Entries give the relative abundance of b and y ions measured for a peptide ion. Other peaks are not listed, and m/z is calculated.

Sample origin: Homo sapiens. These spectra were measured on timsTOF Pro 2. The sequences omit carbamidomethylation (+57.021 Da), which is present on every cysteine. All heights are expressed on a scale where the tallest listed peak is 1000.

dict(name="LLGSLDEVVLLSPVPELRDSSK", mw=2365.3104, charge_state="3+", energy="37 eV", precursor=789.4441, data=[(227.175, 771, "b2"), (371.229, 598, "b4"), (484.313, 459, "b5"), (607.822, 1000, "y11++"), (664.364, 771, "y12++"), (705.389, 976, "y6"), (728.383, 402, "b7"), (770.441, 779, "y14++"), (834.432, 721, "y7"), (884.496, 844, "y16++"), (926.519, 738, "b9"), (931.484, 353, "y8"), (942.010, 459, "y17++"), (1042.068, 762, "y19++"), (1070.578, 861, "y20++"), (1127.605, 410, "y10"), (1214.638, 524, "y11"), (1327.722, 353, "y12")])

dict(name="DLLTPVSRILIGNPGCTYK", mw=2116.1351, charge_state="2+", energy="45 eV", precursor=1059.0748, data=[(443.250, 1000, "b4"), (725.329, 373, "y6"), (882.504, 302, "b8"), (1108.672, 183, "b10"), (1221.757, 361, "b11"), (1392.821, 219, "b13"), (1489.874, 385, "b14")])

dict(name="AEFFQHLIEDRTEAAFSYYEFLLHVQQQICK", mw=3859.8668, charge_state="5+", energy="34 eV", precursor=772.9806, data=[(307.143, 406, "y2"), (348.155, 144, "b3"), (420.228, 481, "y3"), (520.769, 529, "y8++"), (577.311, 866, "y9++"), (633.853, 166, "y10++"), (676.345, 861, "y5"), (707.387, 738, "y11++"), (744.367, 487, "b12++"), (771.909, 920, "y12++"), (804.403, 428, "y6"), (844.407, 658, "b14++"), (853.440, 695, "y13++"), (873.425, 134, "b7"), (879.926, 433, "b15++"), (903.472, 267, "y7"), (934.972, 385, "y14++"), (953.460, 754, "b16++"), (978.488, 444, "y15++"), (986.509, 588, "b8"), (996.976, 1000, "b17++"), (1040.531, 267, "y8"), (1078.508, 374, "b18++"), (1224.561, 401, "b20++")])

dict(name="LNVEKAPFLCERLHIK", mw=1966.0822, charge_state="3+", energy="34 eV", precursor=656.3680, data=[(228.134, 465, "b2"), (260.197, 742, "y2"), (327.203, 610, "b3"), (397.256, 845, "y3"), (450.253, 578, "b8++"), (456.245, 188, "b4"), (584.340, 423, "b5"), (655.377, 587, "b6"), (656.863, 596, "y10++"), (666.441, 202, "y5"), (692.382, 512, "y11++"), (729.382, 432, "b12++"), (752.430, 465, "b7"), (756.429, 413, "y12++"), (785.924, 343, "b13++"), (795.484, 479, "y6"), (820.951, 1000, "y13++"), (854.454, 582, "b14++"), (870.485, 301, "y14++"), (927.506, 817, "y15++"), (955.514, 408, "y7"), (1068.598, 277, "y8"), (1215.667, 239, "y9"), (1312.719, 146, "y10")])

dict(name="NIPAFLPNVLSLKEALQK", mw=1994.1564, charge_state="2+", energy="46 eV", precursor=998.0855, data=[(543.293, 1000, "b5"), (656.377, 862, "b6"), (867.472, 245, "b8"), (916.546, 915, "y8"), (1339.794, 724, "y12"), (1452.878, 500, "y13")])

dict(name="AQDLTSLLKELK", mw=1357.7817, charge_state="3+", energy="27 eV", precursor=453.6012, data=[(389.239, 772, "y3"), (466.295, 331, "y8++"), (517.334, 862, "y4"), (580.350, 724, "y10++"), (630.419, 1000, "y5"), (743.503, 642, "y6"), (830.535, 503, "y7"), (931.582, 310, "y8")])

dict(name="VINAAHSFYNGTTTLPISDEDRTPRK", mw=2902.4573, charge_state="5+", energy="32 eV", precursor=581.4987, data=[(386.725, 451, "y6++"), (400.267, 180, "y3"), (451.246, 500, "y7++"), (469.277, 406, "b5"), (508.760, 252, "y8++"), (552.276, 414, "y9++"), (587.786, 504, "b11++"), (606.336, 248, "b6"), (608.818, 353, "y10++"), (638.309, 169, "b12++"), (657.344, 1000, "y11++"), (657.415, 86, "y5"), (693.368, 286, "b7"), (713.886, 290, "y12++"), (739.357, 406, "b14++"), (764.410, 372, "y13++"), (772.442, 444, "y6"), (795.899, 492, "b15++"), (814.934, 455, "y14++"), (840.436, 342, "b8"), (865.458, 368, "y15++"), (901.485, 94, "y7"), (944.484, 180, "b18++"), (1003.500, 376, "b9"), (1016.512, 94, "y8"), (1032.521, 147, "y18++"), (1103.544, 229, "y9"), (1117.542, 244, "b10"), (1174.564, 384, "b11")])

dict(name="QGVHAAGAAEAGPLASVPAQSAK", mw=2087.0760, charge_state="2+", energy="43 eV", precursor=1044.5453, data=[(493.252, 102, "b5"), (601.330, 857, "y6"), (621.310, 1000, "b7"), (692.347, 551, "b8"), (963.464, 479, "b11"), (1068.605, 867, "y11"), (1125.626, 592, "y12")])